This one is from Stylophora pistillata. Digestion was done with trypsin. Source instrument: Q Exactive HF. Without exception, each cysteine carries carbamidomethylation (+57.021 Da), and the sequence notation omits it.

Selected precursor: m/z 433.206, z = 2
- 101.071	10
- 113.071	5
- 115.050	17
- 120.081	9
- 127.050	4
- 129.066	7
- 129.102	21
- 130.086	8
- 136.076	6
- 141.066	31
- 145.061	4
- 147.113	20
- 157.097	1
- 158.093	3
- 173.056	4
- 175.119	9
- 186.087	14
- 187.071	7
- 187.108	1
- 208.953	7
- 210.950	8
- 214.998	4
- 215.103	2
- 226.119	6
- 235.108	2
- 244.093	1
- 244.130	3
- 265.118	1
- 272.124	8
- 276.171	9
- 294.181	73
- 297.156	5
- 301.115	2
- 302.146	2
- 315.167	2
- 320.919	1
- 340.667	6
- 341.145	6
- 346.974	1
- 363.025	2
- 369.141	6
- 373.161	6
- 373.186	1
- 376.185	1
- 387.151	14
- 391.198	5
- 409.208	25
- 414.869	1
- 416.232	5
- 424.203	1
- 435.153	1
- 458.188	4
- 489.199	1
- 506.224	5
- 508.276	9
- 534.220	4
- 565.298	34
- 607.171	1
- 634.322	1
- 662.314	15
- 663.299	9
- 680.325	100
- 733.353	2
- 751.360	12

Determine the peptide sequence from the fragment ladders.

The neutral mass is 864.397 Da for the 2+ precursor at m/z 433.206.

y ladder, read from the C-terminal end, beginning with water plus a proton (19.018):
y1 147.113: +128.095 = K
y2 294.181: +147.068 = F
y3 409.208: +115.027 = D
y4 508.276: +99.068 = V
y5 565.298: +57.022 = G
y6 680.325: +115.027 = a mass that would fit D
y7 751.360: +71.035 = A
Last y ion to whole peptide (MH+): 114.04 = a mass that would fit N, or G + G

b ions read from the N-terminal end; the starting point is a proton (1.007):
b 115.050: +114.043 = a mass that would fit N, or G + G
b 186.087: +71.037 = A
b 301.115: +115.028 = a mass that would fit D

Reading, N- to C-terminus: <114.043>A<115.028>GVDFK (unresolved stretches are given as masses).

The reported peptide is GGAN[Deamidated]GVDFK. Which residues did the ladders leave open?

114.043 = GG (calculated 114.043)
115.028 = N[Deamidated] (calculated 115.027)
Whole peptide: calculated 864.398 Da, measured 864.397.

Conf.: 99%
Fragment ions: 680.33 -> y6 | 294.18 -> y2 | 565.30 -> y5 | 409.21 -> y3 | 129.10 -> y1-H2O | 147.11 -> y1 | 115.05 -> b2 | 662.31 -> y6-H2O | 186.09 -> b3 | 387.15 -> int. N[Deamidated]GVD | 751.36 -> y7 | 101.07 -> int. GA-CO | 508.28 -> y4 | 120.08 -> immonium F | 663.30 -> y6-NH3 | 276.17 -> y2-H2O | 130.09 -> y1-NH3 | 272.12 -> int. N[Deamidated]GV | 187.07 -> int. AN[Deamidated] | 129.07 -> int. GA | 340.67 -> y6 2+ | 391.20 -> y3-H2O | 145.06 -> int. N[Deamidated]G-CO | 173.06 -> int. N[Deamidated]G | 158.09 -> a3 | 215.10 -> int. VD | 733.35 -> y7-H2O | 301.12 -> b4 | 424.20 -> prec-H2O 2+ | 244.09 -> int. GAN[Deamidated] | 376.19 -> y7 2+ | 187.11 -> int. VD-CO | 157.10 -> int. GV